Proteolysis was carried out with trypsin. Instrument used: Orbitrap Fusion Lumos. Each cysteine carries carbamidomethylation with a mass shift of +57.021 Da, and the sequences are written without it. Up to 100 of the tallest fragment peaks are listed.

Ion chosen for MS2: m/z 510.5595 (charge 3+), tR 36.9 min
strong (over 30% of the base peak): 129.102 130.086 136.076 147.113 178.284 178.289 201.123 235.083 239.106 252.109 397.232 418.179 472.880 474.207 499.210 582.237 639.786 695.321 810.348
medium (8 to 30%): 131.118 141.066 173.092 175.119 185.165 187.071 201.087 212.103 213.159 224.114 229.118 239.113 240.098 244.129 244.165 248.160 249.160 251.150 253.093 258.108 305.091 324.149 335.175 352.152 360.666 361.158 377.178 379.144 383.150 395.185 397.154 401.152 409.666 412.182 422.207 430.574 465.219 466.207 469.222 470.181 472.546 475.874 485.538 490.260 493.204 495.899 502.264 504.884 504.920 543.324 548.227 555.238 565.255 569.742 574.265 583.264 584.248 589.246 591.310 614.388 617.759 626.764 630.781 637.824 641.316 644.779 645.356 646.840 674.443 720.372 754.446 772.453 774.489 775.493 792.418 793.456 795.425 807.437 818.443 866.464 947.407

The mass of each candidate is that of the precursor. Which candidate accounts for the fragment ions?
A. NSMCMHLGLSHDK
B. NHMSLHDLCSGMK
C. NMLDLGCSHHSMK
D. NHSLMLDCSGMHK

B, peptide NHMSLHDLCSGMK.

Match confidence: 0.99
Peak annotations: 129.102 -> y(1)-H2O, 130.086 -> y(1)-NH3, 147.113 -> y(1), 224.114 -> a(2), 235.083 -> b(2)-NH3, 252.109 -> b(2), 305.091 -> internal-CSG, 335.175 -> y(3), 352.152 -> b(6)-NH3++, 360.666 -> b(6)++, 383.150 -> b(3), 409.666 -> b(7)-NH3++, 418.179 -> b(7)++, 422.207 -> y(4), 466.207 -> b(8)-NH3++, 469.222 -> internal-HMSL, 470.181 -> b(4), 472.546 -> y(12)+++, 472.880 -> y(12)+++ 13C, 474.207 -> y(8)++, 504.884 -> parent-NH3+++, 565.255 -> b(5)-H2O, 574.265 -> y(10)++, 582.237 -> y(5), 583.264 -> b(5), 589.246 -> b(10)-H2O++, 617.759 -> b(11)-H2O++, 626.764 -> b(11)++, 630.781 -> y(11)-H2O++, 639.786 -> y(11)++, 695.321 -> y(6), 810.348 -> y(7), 947.407 -> y(8)